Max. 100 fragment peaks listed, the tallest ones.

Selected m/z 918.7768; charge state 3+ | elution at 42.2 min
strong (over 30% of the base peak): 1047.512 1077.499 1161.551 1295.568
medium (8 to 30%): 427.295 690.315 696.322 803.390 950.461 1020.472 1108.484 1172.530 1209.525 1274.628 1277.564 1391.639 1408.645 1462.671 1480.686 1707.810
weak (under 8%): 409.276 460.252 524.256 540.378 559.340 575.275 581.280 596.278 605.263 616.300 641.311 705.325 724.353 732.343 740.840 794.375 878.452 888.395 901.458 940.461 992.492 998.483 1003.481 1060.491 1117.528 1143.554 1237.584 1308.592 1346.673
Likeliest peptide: MVYDEIHGYTVTAINPFLDDSTPR (prob. 0.99)
Modified residues: none
Formula: C123H184N30O40S
Precursor error: +2.9 ppm
Matched intensity: 51%
Source protein: (thale cress) hypothetical protein (AXX17_At2g40150, A0A178VN99)
Residues: 135-158
Taxon: Arabidopsis thaliana
Precursor neutral mass: 2753.309 Da
Stretches of unproven order: M1-H7, G8-Y9, S21-R24
Peak assignments:
* 1047.51 = y9
* 1161.55 = y10
* 1480.69 = b13
* 1462.67 = b13-H2O
* 803.39 = y7
* 1108.48 = b9
* 696.32 = b12-H2O++
* 1391.64 = b12-H2O
* 1707.81 = b15
* 1274.63 = y11
* 1209.53 = b10
* 950.46 = y8
* 690.32 = y6
* 524.26 = y9++
* 575.28 = y5
* 460.25 = y4
* 1308.59 = b11
* 888.40 = b7
* 1143.55 = y10-H2O
* 605.26 = b10++
* 581.28 = y10++
* 740.84 = b13++
* 705.33 = b12++

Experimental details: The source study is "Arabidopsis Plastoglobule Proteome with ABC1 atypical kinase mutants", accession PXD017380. Biological source: Arabidopsis thaliana. The sample: strain: Col-0; time: 2.5 weeks growth; medium: soil, 16 hour photoperiod. The peptides result from digestion with trypsin. The experiment used Q Exactive as its mass spectrometer.